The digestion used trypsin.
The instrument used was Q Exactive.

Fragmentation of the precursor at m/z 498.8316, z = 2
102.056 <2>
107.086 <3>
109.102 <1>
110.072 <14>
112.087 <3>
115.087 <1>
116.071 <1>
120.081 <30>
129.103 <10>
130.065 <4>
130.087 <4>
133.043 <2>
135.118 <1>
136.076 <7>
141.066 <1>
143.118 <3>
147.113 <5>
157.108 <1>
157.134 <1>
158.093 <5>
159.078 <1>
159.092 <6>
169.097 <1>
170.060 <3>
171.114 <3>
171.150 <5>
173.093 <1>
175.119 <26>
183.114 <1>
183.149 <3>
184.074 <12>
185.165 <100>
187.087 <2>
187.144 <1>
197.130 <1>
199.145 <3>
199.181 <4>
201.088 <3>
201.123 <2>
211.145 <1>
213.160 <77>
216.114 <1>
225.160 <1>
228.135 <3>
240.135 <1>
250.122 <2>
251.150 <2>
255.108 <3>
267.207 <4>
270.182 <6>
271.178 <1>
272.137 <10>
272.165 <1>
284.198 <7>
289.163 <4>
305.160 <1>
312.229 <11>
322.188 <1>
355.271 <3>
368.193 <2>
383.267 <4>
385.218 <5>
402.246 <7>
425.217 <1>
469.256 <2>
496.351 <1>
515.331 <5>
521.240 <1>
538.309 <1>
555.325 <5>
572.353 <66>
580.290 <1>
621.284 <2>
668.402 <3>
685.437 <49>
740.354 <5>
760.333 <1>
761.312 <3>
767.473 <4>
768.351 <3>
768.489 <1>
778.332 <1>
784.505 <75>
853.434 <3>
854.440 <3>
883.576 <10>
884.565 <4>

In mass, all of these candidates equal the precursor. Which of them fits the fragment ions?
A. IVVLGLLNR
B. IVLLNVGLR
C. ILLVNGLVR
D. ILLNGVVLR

A fits best. Ion types: b and y; matched: 10 for A, 4 for B, 2 for C and 2 for D.

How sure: 99%
Annotated peaks:
112.087 imm. R-NH3
143.118 LG-CO internal
157.108 y1-H2O
158.093 y1-NH3
171.114 LG internal
171.150 VV-CO internal
175.119 y1
185.165 a2
199.145 VV internal
213.160 b2
228.135 LN internal
270.182 VLG internal
272.137 y2-NH3
284.198 LGL internal
289.163 y2
312.229 b3
383.267 VLGL internal
385.218 y3-NH3
402.246 y3
515.331 y4
555.325 y5-NH3
572.353 y5
685.437 y6
767.473 y7-NH3
784.505 y7
883.576 y8